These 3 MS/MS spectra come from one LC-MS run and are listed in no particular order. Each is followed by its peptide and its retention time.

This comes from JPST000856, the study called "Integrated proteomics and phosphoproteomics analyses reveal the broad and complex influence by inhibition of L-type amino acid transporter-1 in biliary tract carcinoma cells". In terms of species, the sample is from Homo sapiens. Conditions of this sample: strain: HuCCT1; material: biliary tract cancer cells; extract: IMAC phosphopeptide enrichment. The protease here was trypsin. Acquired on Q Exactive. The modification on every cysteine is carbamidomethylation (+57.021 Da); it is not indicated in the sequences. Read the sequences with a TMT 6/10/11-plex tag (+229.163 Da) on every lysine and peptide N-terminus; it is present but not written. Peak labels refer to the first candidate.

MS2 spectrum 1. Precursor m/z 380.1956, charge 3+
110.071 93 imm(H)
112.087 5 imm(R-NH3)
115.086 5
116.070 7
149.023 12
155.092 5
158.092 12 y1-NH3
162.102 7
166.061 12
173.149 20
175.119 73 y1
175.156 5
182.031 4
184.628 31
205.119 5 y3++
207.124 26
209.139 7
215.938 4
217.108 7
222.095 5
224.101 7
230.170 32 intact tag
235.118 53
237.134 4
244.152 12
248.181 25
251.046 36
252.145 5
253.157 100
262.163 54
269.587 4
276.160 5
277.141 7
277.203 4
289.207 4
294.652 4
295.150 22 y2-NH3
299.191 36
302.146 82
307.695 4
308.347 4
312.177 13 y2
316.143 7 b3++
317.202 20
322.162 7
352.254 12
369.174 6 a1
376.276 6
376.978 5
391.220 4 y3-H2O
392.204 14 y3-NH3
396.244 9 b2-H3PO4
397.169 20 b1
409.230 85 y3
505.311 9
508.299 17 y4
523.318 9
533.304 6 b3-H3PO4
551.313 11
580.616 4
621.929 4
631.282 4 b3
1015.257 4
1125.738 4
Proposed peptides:
* S(+79.97)PHVPHR (prob. 99%)
Recorded at 31.8 min

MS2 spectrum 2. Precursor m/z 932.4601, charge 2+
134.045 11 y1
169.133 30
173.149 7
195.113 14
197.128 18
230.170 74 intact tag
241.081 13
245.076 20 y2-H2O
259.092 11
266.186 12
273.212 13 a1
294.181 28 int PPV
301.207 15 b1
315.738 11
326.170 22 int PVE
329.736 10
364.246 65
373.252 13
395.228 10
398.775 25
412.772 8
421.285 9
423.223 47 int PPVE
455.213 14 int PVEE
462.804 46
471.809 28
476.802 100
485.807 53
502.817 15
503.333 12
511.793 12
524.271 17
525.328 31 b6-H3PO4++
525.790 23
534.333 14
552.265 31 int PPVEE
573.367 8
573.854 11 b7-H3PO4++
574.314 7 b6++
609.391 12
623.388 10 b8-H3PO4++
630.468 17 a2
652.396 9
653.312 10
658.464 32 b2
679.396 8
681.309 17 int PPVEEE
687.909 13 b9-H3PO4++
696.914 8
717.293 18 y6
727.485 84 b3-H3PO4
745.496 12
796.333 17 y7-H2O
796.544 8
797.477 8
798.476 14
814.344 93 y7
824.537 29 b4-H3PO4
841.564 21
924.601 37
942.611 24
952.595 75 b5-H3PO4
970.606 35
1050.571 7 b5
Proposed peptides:
* AKS(+79.97)PQPPVEEED (prob. 99%)
Recorded at 50.1 min

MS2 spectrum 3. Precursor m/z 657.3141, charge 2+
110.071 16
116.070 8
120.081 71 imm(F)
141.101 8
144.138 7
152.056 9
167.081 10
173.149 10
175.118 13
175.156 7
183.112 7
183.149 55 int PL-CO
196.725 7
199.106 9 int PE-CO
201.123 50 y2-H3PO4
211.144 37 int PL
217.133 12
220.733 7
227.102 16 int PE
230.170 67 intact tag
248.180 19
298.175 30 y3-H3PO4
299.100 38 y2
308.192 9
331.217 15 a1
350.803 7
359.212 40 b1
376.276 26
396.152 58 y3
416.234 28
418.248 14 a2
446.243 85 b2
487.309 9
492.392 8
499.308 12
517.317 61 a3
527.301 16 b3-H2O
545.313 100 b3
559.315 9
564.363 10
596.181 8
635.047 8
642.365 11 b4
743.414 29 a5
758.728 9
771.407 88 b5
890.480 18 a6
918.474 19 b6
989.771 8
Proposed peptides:
* ESVPEFPLS(+79.97) (prob. 99%)
Recorded at 81.0 min